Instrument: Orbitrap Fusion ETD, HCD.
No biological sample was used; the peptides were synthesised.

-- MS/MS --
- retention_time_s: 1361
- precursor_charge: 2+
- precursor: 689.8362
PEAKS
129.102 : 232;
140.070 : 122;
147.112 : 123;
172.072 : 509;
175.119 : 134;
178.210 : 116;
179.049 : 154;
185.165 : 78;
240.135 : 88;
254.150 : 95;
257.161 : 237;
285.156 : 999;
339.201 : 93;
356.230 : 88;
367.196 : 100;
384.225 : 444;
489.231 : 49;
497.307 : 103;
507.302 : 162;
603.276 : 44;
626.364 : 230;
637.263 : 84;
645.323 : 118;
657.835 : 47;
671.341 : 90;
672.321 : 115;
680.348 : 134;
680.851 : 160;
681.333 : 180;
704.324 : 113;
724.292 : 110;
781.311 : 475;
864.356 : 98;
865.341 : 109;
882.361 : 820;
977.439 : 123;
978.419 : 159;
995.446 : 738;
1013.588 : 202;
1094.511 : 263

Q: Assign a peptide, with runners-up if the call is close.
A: GNIVITGSKDNTC(cam)
Assignment confidence: 0.99
Competing matches: none in contention

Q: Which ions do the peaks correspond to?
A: 285.156 -> b3 | 882.361 -> y8 | 995.446 -> y9 | 172.072 -> b2 | 781.311 -> y7 | 384.225 -> b4 | 1094.511 -> y10 | 257.161 -> a3 | 978.419 -> y9-NH3 | 179.049 -> y1 | 977.439 -> y9-H2O | 724.292 -> y6 | 865.341 -> y8-NH3 | 497.307 -> b5 | 367.196 -> b4-NH3 | 864.356 -> y8-H2O | 356.230 -> a4 | 637.263 -> y5

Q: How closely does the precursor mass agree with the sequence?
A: The theoretical m/z is 689.8352, which gives an error of +1.5 ppm.

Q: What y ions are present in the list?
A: y1, y5, y6, y7, y8, y9 and y10.

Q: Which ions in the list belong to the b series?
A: b2, b3, b4 and b5.